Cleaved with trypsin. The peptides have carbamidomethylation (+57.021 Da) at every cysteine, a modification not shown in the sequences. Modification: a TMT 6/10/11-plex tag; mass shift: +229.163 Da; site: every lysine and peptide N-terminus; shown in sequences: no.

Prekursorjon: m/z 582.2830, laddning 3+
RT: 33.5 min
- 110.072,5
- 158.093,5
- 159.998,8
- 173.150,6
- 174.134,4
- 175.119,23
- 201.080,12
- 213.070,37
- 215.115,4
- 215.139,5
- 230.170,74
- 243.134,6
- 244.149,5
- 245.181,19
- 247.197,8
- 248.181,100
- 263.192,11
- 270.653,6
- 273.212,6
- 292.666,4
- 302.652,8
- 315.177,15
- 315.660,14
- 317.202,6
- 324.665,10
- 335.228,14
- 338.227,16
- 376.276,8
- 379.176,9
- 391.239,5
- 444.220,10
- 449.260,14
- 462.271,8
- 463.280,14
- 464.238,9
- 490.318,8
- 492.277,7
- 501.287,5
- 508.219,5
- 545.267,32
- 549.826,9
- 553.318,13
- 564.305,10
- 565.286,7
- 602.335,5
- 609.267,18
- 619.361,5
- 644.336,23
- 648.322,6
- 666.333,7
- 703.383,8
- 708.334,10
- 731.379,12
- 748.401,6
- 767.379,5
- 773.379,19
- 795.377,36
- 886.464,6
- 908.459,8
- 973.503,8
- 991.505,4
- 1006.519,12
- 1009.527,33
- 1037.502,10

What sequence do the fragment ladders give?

The precursor m/z of 582.2830 at charge 3+ translates to a neutral mass of 1743.827 Da.

y-ion series, C-terminus onward, starting at 19.018 (water plus a proton):
y1 175.119: +156.101 = R
y3 379.176: +204.057 = a mass that would fit G + M(+15.99)
y4 508.219: +129.043 = E
y5 609.267: +101.048 = T
y6 708.334: +99.067 = V
From the final y ion to the full peptide (MH+): 1036.50 = a gap, left open

The b series goes from the N-terminus, and its starting value is a proton (1.007):
b1 317.202: +316.195 = S with the terminal +229.16
b2 464.238: +147.036 = M(+15.99)
b3 565.286: +101.048 = T
b4 666.333: +101.047 = T
b5 795.377: +129.044 = E
b6 908.459: +113.082 = L/I
b7 1037.502: +129.043 = E

The steps fix SM[+15.9949]TTELEVTE<gap 204.057>R, where a mass stands for residues that they leave open. Mass does not tell L from I, so L stands for either.

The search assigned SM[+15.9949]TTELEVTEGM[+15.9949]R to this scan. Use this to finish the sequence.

204.057 = GM[+15.9949] (calculated 204.057)
The peptide's calculated mass is 1743.822 Da.

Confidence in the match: 0.99
Assigned peaks:
- 158.093: y1-NH3
- 175.119: y1
- 230.170: whole tag
- 315.177: y3-CH4SO
- 317.202: b1
- 379.176: y3
- 444.220: y4-CH4SO
- 464.238: b2
- 501.287: b3-CH4SO
- 508.219: y4
- 545.267: y5-CH4SO
- 565.286: b3
- 602.335: b4-CH4SO
- 609.267: y5
- 644.336: y6-CH4SO
- 648.322: b4-H2O
- 666.333: b4
- 708.334: y6
- 731.379: b5-CH4SO
- 767.379: a5
- 773.379: y7-CH4SO
- 795.377: b5
- 886.464: y8-CH4SO
- 908.459: b6
- 973.503: b7-CH4SO
- 1037.502: b7